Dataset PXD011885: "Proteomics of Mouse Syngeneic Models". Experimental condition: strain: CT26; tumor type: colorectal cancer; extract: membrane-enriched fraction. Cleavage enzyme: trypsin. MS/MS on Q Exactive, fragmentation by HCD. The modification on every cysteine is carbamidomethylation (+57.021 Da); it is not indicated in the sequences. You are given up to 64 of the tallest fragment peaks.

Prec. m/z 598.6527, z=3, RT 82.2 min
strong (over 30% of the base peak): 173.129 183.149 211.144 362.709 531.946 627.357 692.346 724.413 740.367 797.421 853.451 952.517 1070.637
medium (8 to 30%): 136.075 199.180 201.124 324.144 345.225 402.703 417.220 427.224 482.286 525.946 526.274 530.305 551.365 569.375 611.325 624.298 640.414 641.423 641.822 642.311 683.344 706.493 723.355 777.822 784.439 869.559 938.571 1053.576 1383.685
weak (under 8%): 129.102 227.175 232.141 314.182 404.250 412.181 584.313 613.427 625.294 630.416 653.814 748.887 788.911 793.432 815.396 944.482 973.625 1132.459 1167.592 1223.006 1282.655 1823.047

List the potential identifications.
1. TVPLTDNTVIEEHLGR [confident, 99%]

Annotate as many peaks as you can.
y7 = 853.451; a2 = 173.129; y6 = 740.367; y14+++ = 531.946; y12++ = 692.346; y8 = 952.517; y14++ = 797.421; y5 = 611.325; y7++ = 427.224; y3 = 345.225; PLTDNT internal = 642.311; y4 = 482.286; b2 = 201.124; y9 = 1053.576; y12-H2O++ = 683.344; y12 = 1383.685; b7-H2O = 723.355; y11++ = 641.822; y14-NH3++ = 788.911; y11 = 1282.655; y13++ = 748.887; y2 = 232.141; y10++ = 584.313; y10 = 1167.592